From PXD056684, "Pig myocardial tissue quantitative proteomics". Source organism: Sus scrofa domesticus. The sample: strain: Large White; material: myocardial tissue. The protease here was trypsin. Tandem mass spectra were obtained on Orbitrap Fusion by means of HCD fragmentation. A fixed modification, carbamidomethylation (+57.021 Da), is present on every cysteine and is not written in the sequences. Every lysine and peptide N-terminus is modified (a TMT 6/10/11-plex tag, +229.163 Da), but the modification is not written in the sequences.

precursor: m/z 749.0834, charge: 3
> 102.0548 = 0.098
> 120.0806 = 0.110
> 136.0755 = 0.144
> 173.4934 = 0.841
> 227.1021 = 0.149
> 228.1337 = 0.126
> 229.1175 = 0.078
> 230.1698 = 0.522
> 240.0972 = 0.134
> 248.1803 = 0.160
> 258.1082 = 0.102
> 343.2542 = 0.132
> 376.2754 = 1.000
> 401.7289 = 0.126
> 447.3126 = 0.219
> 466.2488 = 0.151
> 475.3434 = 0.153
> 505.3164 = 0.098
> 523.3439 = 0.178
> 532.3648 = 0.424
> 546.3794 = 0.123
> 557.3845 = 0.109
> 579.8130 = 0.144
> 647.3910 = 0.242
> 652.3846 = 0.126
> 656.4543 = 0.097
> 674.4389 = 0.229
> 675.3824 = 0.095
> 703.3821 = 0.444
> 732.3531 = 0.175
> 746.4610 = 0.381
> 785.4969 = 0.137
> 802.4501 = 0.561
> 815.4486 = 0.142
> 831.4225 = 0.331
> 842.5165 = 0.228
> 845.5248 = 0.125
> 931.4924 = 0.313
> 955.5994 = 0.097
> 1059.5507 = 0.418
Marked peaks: 102.0548 imm. E; 120.0806 imm. F; 136.0755 imm. Y; 230.1698 cleaved tag; 343.2542 b1; 376.2754 y1; 523.3439 y2; 557.3845 b3; 652.3846 y3; 656.4543 b4; 785.4969 b5; 815.4486 y4; 842.5165 b6; 955.5994 b7
Ranked matches:
#1 ILTVEGLTEGSTYEFK [99%]
Calculated monoisotopic mass: 2244.2295 Da; Mass error: -0.5 ppm; Intensity explained: 33%; Bonds covered: 10 of 15; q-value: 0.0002; Precursor neutral mass: 2244.228 Da; Residues whose order the peaks leave open: L2-T3, T8-T12
Apparently also in the isolation window: DLNCVPEIADTLGAVAK, charge 3, m/z 748.75; its peaks: 447.3126 y2; 546.3794 y3; 674.4389 y5; 732.3531 b4; 831.4225 b5